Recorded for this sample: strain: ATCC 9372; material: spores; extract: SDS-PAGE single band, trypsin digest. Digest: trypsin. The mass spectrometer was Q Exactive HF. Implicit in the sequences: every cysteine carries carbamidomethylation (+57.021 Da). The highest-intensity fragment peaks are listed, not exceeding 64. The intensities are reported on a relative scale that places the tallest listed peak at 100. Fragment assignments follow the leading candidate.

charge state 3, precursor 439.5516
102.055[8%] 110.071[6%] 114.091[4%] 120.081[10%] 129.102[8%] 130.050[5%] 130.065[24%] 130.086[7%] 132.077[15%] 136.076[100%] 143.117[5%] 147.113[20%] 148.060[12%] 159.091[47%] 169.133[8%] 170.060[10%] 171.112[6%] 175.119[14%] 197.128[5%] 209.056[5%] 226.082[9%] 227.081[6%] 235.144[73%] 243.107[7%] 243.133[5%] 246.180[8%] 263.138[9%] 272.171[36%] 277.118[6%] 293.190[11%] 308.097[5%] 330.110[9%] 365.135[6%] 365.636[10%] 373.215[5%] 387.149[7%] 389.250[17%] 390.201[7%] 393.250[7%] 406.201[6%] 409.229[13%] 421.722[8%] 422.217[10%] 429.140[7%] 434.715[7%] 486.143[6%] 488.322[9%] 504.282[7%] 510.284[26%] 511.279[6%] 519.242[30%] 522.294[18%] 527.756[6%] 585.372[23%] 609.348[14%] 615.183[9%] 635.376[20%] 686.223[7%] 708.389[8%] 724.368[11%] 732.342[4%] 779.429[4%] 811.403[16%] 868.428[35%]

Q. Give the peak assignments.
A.
110.071: imm. H
136.076: imm. Y
159.091: imm. W
175.119: y1
235.144: a2
263.138: b2
272.171: y2
406.201: y7++
409.229: y3
434.715: y8++
510.284: y4
519.242: y9-NH3++
527.756: y9++
609.348: y5
724.368: y6
811.403: y7
868.428: y8

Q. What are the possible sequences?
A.
1. YVWGSDVTHPR	99%

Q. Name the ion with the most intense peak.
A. The peak at m/z 136.076 is imm. Y: the immonium ion of tyrosine.